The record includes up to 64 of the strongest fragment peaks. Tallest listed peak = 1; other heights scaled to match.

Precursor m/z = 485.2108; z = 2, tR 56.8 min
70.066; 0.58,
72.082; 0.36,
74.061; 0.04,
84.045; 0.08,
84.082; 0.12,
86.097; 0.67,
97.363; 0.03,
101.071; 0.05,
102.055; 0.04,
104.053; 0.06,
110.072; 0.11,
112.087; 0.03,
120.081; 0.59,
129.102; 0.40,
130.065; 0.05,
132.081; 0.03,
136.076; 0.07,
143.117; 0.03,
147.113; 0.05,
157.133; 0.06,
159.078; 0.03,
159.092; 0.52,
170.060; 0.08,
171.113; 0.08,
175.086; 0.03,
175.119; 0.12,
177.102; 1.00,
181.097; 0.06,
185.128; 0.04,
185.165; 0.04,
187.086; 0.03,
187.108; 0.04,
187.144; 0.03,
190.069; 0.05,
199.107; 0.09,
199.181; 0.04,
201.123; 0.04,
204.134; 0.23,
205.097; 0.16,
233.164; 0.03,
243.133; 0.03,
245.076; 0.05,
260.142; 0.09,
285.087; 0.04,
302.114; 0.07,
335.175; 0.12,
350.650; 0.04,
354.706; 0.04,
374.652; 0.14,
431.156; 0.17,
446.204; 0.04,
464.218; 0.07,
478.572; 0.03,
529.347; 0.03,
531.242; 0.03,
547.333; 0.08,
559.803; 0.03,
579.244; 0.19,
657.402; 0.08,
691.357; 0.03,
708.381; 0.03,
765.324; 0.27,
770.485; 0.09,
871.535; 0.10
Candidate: GFWDEMKG (0.99)
Calculated monoisotopic mass: 968.4062 Da | Error: +0.9 ppm | Share of listed intensity explained: 51% | Protein: Chaperone protein DnaJ (dnaJ, A1B4F0) | Protein's organism: Paracoccus denitrificans | Neutral mass: 968.407 Da | Order taken from the database: G1-F2, K7-G8
Fragment ions: immonium E-H2O 84.05, immonium K-NH3 84.08, immonium E 102.06, immonium M 104.05, immonium F 120.08, immonium W 159.09, a2 177.10, b2-H2O 187.09, y2-NH3 187.11, y2 204.13, b2 205.10, internal-DE 245.08, internal-MK 260.14, internal-WD 302.11, y3 335.18, y6-NH3++ 374.65, internal-WDE 431.16, y4-H2O 446.20, y4 464.22, y5 579.24, y6 765.32

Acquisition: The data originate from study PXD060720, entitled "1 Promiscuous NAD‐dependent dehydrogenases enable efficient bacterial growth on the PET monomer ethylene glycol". Sample species: Paracoccus denitrificans SD1. Experimental condition: material: cells. The sample was digested using trypsin. Note that the data were acquired on Orbitrap Exploris 480 with HCD fragmentation.